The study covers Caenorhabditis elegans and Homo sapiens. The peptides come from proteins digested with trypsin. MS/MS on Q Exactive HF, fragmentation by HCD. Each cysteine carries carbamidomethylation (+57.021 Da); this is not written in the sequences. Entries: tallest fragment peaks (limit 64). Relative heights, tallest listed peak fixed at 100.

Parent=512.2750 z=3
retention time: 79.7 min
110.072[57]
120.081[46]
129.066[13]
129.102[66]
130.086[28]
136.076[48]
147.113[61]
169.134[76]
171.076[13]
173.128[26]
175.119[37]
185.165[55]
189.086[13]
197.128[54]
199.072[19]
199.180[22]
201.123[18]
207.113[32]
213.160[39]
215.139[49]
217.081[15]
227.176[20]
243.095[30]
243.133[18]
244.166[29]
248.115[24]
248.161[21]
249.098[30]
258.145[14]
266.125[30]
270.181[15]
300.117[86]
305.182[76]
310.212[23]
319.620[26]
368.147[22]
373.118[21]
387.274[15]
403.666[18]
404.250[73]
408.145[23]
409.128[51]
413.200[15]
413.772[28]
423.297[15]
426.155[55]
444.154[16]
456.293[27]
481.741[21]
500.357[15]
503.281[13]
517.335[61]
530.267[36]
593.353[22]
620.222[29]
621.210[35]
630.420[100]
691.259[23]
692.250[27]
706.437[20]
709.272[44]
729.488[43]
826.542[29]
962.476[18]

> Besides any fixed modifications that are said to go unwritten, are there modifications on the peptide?
No modifications to list.

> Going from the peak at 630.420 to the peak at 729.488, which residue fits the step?
Spacing 99.068 -> valine (V), residue mass 99.068.

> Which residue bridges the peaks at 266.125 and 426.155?
The gap is 160.030, which matches cysteine (C) with carbamidomethylation, residue mass 160.031.

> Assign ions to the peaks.
  147.113 y1+
  248.161 y2+
  305.182 y3+
  404.250 y4+
  517.335 y5+
  630.420 y6+
  729.488 y7+
  826.542 y8+
  413.772 y8++
  266.125 b2+
  426.155 b3+
  319.620 b5++
  709.272 b6+
  403.666 b7++
  129.102 y1-H2O+
  130.086 y1-NH3+
  248.115 b2-H2O+
  249.098 b2-NH3+
  408.145 b3-H2O+
  409.128 b3-NH3+
  620.222 b5-H2O+
  621.210 b5-NH3+
  691.259 b6-H2O+
  692.250 b6-NH3+
  169.134 int. PV-CO
  185.165 int. VI-CO
  197.128 int. PV
  199.180 int. IL-CO
  213.160 int. VI
  227.176 int. IL
  258.145 int. VGT
  270.181 int. LVG
  310.212 int. PVI
  373.118 int. CPD
  423.297 int. PVIL
  444.154 int. CPDA
  110.072 immonium H

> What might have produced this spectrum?
QHCPDAPVILVGTK
Assignment confidence: high
Other possibilities: nothing close

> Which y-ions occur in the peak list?
y1, y2, y3, y4, y5, y6, y7 and y8.

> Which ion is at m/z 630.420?
m/z 630.420: y6+, the last 6 residues (ILVGTK), charge 1+.

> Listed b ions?
b2, b3, b5, b6 and b7.